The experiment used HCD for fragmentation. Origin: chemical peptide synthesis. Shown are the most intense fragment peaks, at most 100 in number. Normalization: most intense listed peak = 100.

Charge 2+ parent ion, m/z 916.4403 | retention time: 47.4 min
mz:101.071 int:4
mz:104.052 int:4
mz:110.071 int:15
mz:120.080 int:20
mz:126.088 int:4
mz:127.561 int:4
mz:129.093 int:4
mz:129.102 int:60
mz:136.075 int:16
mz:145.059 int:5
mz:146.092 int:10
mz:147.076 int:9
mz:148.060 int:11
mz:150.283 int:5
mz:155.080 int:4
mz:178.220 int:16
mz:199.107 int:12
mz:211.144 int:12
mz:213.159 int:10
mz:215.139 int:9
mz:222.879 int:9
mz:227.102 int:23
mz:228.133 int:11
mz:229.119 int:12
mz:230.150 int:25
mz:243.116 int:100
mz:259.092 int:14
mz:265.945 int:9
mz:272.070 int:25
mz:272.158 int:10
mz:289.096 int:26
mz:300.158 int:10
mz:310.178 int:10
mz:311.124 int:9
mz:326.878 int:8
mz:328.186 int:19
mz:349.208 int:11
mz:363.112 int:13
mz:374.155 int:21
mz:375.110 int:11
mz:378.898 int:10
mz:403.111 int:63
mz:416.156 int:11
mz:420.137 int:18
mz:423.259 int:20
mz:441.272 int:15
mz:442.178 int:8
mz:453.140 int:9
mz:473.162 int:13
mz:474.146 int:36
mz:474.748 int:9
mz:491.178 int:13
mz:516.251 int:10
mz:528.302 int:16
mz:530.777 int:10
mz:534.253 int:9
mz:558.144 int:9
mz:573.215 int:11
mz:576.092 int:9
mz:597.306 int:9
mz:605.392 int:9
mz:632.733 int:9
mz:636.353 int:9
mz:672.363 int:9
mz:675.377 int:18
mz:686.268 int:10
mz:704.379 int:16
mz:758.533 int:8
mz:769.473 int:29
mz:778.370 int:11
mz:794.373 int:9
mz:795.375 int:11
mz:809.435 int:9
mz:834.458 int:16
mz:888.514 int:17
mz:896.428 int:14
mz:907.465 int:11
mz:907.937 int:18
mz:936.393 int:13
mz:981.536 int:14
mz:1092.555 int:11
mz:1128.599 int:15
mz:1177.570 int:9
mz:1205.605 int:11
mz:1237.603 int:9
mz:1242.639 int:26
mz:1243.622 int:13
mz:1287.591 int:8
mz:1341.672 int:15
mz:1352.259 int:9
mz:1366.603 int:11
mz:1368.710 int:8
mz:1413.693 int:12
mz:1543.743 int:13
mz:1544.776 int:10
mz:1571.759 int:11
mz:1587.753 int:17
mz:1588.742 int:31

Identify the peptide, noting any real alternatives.
QC(cam)MAVNFFGTVEVTKT
P(correct): 99%

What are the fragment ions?
y(3)+ +TKT (349.208); y(8)+ (834.458); y(9)+ +F (981.536); y(10)+ +F (1128.599); y(11)+ +N (1242.639); b(2)+ +QC(cam) (289.096); b(3)+ +M (420.137); b(4)+ +A (491.178); y(2)-H2O+ (230.150); b(2)-NH3+ (272.070); b(3)-NH3+ (403.111); b(4)-H2O+ (473.162); b(4)-NH3+ (474.146); b(5)-NH3+ (573.215); b(6)-H2O+ (686.268); b(12)-H2O+ (1366.603); a(1)+ (101.071); VEV-H2O internal (310.178); VEV internal (328.186); imm(M) (104.052); imm(F) (120.080)

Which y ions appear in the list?
y3, y8, y9, y10 and y11.